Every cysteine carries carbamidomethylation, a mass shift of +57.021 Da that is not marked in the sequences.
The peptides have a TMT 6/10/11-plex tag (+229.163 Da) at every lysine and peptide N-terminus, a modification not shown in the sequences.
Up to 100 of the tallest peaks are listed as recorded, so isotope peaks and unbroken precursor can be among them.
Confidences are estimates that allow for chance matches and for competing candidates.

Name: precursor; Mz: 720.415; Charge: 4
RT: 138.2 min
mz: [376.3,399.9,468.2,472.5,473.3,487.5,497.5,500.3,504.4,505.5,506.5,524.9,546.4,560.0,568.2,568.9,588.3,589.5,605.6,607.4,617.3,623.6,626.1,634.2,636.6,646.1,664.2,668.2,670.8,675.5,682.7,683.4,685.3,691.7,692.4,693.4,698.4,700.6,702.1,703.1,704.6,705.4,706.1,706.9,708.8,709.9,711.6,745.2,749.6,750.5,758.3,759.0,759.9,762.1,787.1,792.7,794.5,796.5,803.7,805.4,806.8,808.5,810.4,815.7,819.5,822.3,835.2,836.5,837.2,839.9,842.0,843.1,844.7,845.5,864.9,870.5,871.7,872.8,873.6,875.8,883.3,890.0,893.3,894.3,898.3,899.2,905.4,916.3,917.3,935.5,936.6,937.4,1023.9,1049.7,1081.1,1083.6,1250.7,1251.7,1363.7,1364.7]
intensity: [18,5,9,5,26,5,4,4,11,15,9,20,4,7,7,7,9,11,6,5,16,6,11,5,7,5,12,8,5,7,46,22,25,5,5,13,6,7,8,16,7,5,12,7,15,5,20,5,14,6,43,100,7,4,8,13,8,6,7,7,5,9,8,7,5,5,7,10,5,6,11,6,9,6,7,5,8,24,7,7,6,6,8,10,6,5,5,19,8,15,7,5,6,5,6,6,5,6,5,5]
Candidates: {"NLYSLDLSDLPLDKLSEQK": "99%"}
PTMs: only the fixed ones
Chemical formula: C121[13C]12H219N26[15N]3O40
Backbone bonds with an ion: 8 of 18
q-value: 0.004
From protein: Ral GTPase-activating protein subunit alpha-1 (RALGAPA1, Q6GYQ0)
Order not fixed by the main ion series: N1-L2, Y3-D6, P11-E17
Labelled peaks: 376.3 y_1, 504.4 y_2, 758.3 y_9^2, 872.8 y_11^2, 916.3 y_12^2, 808.5 y_17^3, 935.5 b_6, 524.9 b_7^2, 1250.7 b_9, 626.1 b_9^2, 1363.7 b_10, 682.7 b_10^2, 936.6 b_6+i, 1364.7 b_10+i

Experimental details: The material is from Homo sapiens. Conditions of this sample: fraction: 18. Proteins were subjected to digestion with trypsin. Instrument and fragmentation method: Orbitrap Fusion Lumos, CID. Fragments were measured at unit resolution, so match them within 0.5 m/z.